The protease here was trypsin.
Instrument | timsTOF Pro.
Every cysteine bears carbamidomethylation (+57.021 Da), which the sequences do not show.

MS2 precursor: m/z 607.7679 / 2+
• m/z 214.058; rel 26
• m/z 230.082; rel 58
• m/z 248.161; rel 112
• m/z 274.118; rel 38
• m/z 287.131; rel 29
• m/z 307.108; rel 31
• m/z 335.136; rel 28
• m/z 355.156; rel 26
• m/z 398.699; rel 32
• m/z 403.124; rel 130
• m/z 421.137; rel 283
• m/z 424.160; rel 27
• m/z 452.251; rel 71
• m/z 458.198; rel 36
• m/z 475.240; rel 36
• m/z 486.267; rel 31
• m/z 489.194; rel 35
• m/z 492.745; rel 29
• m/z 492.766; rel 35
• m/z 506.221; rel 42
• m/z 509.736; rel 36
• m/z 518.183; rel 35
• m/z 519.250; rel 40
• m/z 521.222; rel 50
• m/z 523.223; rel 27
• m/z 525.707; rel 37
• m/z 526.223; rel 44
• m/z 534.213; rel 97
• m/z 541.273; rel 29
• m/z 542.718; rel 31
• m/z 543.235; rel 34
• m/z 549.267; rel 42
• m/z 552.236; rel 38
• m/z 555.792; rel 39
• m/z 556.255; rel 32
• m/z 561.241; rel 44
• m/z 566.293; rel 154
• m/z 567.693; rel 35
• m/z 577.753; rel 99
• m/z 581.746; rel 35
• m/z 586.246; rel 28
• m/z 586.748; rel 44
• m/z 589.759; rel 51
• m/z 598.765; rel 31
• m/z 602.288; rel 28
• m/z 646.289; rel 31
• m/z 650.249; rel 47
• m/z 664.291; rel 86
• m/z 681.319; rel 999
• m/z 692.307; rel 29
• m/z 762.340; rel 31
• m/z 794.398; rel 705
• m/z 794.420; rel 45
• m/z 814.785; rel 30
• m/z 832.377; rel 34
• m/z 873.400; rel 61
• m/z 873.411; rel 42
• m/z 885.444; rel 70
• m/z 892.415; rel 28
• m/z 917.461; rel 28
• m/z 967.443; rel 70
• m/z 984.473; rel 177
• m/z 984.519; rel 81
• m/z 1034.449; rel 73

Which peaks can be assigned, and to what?
y2 = 248.161, y4 = 452.251, y5 = 566.293, y6 = 681.319, y7 = 794.398, y8 = 984.473, y8++ = 492.745, b3 = 421.137, b4 = 534.213, y5-NH3 = 549.267, y6-NH3 = 664.291, y8-NH3 = 967.443, b3-H2O = 403.124, a4 = 506.221, precursor-H2O++ = 598.765

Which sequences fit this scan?
  DDW[Trp->Kynurenin]IDNGFTK (0.90)

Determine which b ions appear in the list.
b3 and b4.

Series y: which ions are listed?
y2, y4, y5, y6, y7 and y8.

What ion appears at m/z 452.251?
Peak m/z 452.251 -> y4: the last 4 residues (GFTK), charge 1+.

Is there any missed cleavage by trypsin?
No missed cleavages.